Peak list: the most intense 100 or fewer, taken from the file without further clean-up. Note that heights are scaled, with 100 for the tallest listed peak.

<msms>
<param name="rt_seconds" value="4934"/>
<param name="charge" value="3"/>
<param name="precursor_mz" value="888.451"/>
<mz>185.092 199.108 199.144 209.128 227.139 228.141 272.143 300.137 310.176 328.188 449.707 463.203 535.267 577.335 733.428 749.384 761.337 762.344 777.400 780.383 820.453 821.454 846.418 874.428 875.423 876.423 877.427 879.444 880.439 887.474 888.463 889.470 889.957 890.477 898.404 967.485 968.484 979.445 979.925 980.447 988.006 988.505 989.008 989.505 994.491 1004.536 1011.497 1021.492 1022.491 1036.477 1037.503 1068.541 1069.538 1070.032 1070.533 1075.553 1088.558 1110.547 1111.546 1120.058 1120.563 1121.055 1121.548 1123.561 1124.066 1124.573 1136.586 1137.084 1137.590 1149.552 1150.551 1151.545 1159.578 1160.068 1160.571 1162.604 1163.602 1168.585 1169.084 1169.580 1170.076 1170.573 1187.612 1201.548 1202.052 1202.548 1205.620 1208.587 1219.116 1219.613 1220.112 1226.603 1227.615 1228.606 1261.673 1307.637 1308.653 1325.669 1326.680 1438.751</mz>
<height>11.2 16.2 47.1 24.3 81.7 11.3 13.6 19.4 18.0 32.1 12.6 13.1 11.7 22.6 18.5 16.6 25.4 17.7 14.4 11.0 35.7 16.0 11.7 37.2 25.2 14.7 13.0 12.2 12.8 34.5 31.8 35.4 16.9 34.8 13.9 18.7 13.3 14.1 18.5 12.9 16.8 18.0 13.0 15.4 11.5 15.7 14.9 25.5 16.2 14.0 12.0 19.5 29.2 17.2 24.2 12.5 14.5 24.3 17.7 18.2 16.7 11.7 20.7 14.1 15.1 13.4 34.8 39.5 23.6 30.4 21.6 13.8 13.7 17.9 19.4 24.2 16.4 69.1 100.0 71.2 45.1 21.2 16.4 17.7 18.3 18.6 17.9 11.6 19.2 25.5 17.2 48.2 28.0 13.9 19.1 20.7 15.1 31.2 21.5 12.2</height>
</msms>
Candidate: [+42.0106]-LATPTYGDLNHLVSATM[+15.9949]SGVTTSLR, probability 85%; alternatively another sequence or form, probability 15%
Mods: acetylation on the N-terminus and oxidation on M17 | Matched intensity: 58% | Backbone bonds with an ion: 14 of 24 | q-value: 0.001 | Order not fixed by the main ion series: L1-A2, G7-H11, S14-A15, T21-R25
Fragment matches: int. TP at 199.108, a2 at 199.144, b2-H2O at 209.128, b2 at 227.139, b2 13C at 228.141, b3-H2O at 310.176, b3 at 328.188, y5 at 577.335, y7 at 733.428, y8 at 820.453, y8 13C at 821.454, y9 at 967.485, y9 13C at 968.484, y19^2 at 988.006, y19^2 13C at 988.505, y19^2 13C2 at 989.008, y19^2 13C3 at 989.505, b19^2 at 994.491, y10-CH4SO at 1004.536, y10 at 1068.541, y20^2 at 1069.538, y20^2 13C at 1070.032, y20^2 13C2 at 1070.533, y21^2 at 1120.058, y21^2 13C at 1120.563, y21^2 13C2 at 1121.055, y11-H2O at 1121.548, y22-CH4SO^2 at 1136.586, y22-CH4SO^2 13C at 1137.084, y22-CH4SO^2 13C2 at 1137.590, y22-H2O^2 at 1159.578, y12-CH4SO at 1162.604, y12-CH4SO 13C at 1163.602, y22^2 at 1168.585, y22^2 13C at 1169.084, y22^2 13C2 at 1169.580, y22^2 13C3 at 1170.076, y12-H2O at 1208.587, y23^2 at 1219.116, y23^2 13C at 1219.613, y23^2 13C2 at 1220.112, y12 at 1226.603, y12 13C at 1227.615, y13-CH4SO at 1261.673, y13-H2O at 1307.637, y13 at 1325.669, y13 13C at 1326.680, y14 at 1438.751

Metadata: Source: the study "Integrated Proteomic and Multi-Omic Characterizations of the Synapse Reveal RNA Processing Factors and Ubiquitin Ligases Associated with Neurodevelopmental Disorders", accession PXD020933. Species in the dataset: Homo sapiens and Mus musculus. PSD fractionation (sucrose/Triton/deoxycholate) or antibody immunoprecipitation from cortex lysate; SDS-PAGE, gel slices trypsin-digested, peptides extracted, stage-tip desalting; nanoLC (EASY-nLC1200) on Q Exactive Plus Orbitrap. Conditions of this sample: strain: hiPSC-derived induced neurons; material: induced neurons; time: 3 weeks; extract: postsynaptic density fraction. Enzymatic digestion was performed using trypsin. Fragmentation was done with HCD.